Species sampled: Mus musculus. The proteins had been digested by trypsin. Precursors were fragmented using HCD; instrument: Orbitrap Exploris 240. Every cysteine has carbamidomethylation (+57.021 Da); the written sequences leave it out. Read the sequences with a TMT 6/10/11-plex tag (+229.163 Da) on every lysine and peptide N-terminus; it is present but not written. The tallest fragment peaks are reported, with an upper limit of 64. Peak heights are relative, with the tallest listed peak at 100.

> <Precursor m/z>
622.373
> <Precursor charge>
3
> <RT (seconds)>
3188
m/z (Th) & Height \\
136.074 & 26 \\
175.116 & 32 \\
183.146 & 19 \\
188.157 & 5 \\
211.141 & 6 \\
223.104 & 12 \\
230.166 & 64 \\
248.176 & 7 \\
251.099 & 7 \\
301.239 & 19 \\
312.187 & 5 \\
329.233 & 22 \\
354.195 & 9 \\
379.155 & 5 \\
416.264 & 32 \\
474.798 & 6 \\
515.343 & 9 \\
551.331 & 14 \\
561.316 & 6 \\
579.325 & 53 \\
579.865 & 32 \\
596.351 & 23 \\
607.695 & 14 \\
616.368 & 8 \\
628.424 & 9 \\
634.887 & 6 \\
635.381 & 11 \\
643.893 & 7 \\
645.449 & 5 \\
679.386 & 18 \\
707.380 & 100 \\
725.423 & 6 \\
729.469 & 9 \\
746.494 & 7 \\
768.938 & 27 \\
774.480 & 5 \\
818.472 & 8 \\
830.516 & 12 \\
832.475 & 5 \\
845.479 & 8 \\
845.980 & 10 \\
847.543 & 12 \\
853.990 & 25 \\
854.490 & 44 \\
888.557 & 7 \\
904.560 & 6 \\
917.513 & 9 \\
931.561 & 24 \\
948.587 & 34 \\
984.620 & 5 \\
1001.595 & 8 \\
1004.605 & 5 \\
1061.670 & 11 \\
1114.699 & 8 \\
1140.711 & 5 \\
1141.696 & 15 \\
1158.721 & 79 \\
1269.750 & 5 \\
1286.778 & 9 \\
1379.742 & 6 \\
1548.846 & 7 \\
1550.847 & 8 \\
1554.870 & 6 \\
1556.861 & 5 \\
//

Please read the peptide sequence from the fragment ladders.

Precursor m/z = 622.373, charge = 3+, neutral mass = 1864.097 Da.

The y ions, taken from the C-terminus, build up from water plus a proton (19.018):
y1 175.116: +156.098 = R
y3 645.449: +470.333 = possibly K(+229.16) + L/I
y4 746.494: +101.045 = T
y5 847.543: +101.049 = T
y6 948.587: +101.044 = T
y7 1061.670: +113.083 = L/I
y8 1158.721: +97.051 = P
y9 1286.778: +128.057 = Q
From the last y ion to the intact peptide (MH+): 578.33 = an unassigned stretch

Here is the b series, read from the N-terminus and starting from a proton (1.007):
b1 329.233: +328.226 = V with the terminal +229.16
b2 416.264: +87.031 = S
b3 579.325: +163.061 = Y
b4 707.380: +128.055 = Q
b6 917.513: +210.133 = possibly L/I + P

Result: VSYQPLTTT[gap 470.333]R, incomplete where a mass is shown. Read L as L or I.

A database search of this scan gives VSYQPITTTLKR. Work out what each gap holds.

Gap 470.333 -> LK[TMT6plex] (470.342)
The whole peptide comes to 1864.119 Da, against 1864.097 measured.

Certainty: 0.99
Fragment ions: y1 +R = 175.116, y3 +LK = 645.449, y4 +T = 746.494, y5 +T = 847.543, y6 +T = 948.587, y6++ = 474.798, y7 +I = 1061.670, y8 +P = 1158.721, y8++ = 579.865, y9 +Q = 1286.778, y9++ = 643.893, y10++ +Y = 725.423, y11++ +S = 768.938, b1 +V = 329.233, b2 +S = 416.264, b3 +Y = 579.325, b4 +Q = 707.380, b6 +PI = 917.513, y2-NH3 = 515.343, y3-NH3 = 628.424, y4-NH3 = 729.469, y5-NH3 = 830.516, y6-NH3 = 931.561, y8-H2O = 1140.711, y8-NH3 = 1141.696, y9-NH3 = 1269.750, y9-H2O++ = 634.887, y9-NH3++ = 635.381, b3-H2O = 561.316, a1 = 301.239, a3 = 551.331, a4 = 679.386, precursor-H2O+++ = 616.368, internal PI-CO = 183.146, internal PI = 211.141, internal SY-CO = 223.104, internal SY = 251.099, internal PIT = 312.187, internal SYQ = 379.155, Imm-Y = 136.074, whole tag = 230.166